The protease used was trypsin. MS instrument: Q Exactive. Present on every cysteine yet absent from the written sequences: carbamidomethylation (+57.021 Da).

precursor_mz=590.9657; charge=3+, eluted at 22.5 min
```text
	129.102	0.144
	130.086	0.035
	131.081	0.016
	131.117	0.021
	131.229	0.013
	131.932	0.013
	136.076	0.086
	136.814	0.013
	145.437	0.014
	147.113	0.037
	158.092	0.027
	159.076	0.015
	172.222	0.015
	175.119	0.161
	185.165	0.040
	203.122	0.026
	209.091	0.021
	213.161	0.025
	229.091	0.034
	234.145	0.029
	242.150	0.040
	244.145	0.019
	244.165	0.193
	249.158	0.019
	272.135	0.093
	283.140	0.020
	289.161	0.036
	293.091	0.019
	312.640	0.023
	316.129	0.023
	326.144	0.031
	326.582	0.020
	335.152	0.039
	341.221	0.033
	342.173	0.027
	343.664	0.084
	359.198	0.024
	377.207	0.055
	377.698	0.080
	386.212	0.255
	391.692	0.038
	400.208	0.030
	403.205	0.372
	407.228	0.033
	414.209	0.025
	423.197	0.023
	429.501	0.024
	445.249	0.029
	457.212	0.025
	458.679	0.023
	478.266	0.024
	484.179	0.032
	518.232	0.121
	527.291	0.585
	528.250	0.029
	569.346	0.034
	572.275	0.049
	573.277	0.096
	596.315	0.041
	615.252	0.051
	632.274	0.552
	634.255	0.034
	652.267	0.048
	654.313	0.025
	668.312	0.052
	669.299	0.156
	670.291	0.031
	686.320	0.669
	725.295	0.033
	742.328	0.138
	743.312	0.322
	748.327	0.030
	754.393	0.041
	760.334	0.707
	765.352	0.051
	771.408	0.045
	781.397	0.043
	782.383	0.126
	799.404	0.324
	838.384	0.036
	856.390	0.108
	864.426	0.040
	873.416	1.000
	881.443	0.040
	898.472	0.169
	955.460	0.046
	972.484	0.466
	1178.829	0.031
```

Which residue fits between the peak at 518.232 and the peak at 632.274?
Spacing 114.042 -> asparagine (N), residue mass 114.043.

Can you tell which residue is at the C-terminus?
The residue is arginine (R).

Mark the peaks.
175.119 [y1 +R], 289.161 [y2 +N], 403.205 [y3 +N], 518.232 [y4 +D], 632.274 [y5 +N], 760.334 [y6 +Q], 873.416 [y7 +I], 972.484 [y8 +V], 159.076 [b2 +GT], 572.275 [b6], 686.320 [b7 +N], 343.664 [b7^2], 799.404 [b8 +I], 400.208 [b8^2], 898.472 [b9 +V], 158.092 [y1-NH3], 272.135 [y2-NH3], 615.252 [y5-NH3], 742.328 [y6-H2O], 743.312 [y6-NH3], 856.390 [y7-NH3], 955.460 [y8-NH3], 668.312 [b7-H2O], 669.299 [b7-NH3], 335.152 [b7-NH3^2], 781.397 [b8-H2O], 782.383 [b8-NH3], 391.692 [b8-NH3^2], 881.443 [b9-NH3], 131.081 [a2], 771.408 [a8], 185.165 [int(IV-CO)], 213.161 [int(IV)], 229.091 [int(NN)], 242.150 [int(IQ)], 341.221 [int(VIQ)], 414.209 [int(GNKN)]

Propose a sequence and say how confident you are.
#1 GTGNKNNIVIQNDNNR: 99%

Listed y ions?
y1, y2, y3, y4, y5, y6, y7 and y8.